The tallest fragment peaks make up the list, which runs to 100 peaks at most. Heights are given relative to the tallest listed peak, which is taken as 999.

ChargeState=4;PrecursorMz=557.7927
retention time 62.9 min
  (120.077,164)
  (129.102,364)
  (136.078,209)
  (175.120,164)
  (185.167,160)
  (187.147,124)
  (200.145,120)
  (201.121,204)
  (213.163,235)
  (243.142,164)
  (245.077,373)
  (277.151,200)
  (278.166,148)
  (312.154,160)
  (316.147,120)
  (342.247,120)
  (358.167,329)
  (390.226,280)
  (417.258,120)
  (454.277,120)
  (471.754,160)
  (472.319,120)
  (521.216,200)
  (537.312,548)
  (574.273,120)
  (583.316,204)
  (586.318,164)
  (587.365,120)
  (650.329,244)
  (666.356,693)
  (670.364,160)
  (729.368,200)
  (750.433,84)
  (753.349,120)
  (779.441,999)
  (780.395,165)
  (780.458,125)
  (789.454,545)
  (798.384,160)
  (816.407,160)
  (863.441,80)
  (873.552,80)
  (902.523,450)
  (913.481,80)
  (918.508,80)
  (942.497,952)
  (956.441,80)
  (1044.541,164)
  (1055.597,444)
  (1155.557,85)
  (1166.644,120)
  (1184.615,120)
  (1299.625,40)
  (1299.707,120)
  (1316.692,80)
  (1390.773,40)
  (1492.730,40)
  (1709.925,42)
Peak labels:
y6+ 779.441
y7+ 942.497
y5+ 666.356
y4+ 537.312
y8+ 1055.597
internal DE 245.077
y6++ 390.226
y10++ 650.329
immonium Y 136.078
internal SI 201.121
b5-NH3+ 583.316
b6+ 729.368
y1+ 175.120
b9+ 1044.541
y7++ 471.754
b7-H2O+ 798.384
b7+ 816.407
internal SID 316.147
y9+ 1184.615
b10-H2O+ 1155.557
Call: TEKQLESIDELYLEYAKR
Match probability: 0.99
Elemental formula: C99H158N24O34 | Precursor error: +2.0 ppm | Share of listed intensity explained: 53% | Observed mass: 2227.142 Da | Order taken from the database: T1-E6, Y15-K17

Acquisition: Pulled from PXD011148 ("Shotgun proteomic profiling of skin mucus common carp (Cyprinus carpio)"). The sample is from Cyprinus carpio. Sample details: material: skin mucus; treatment: Ichthyophthirius multifiliis exposure by cohabitation; time: 9 days post-exposure; group: exposed 9 days. The digest was prepared with trypsin. These spectra were measured on TripleTOF 5600.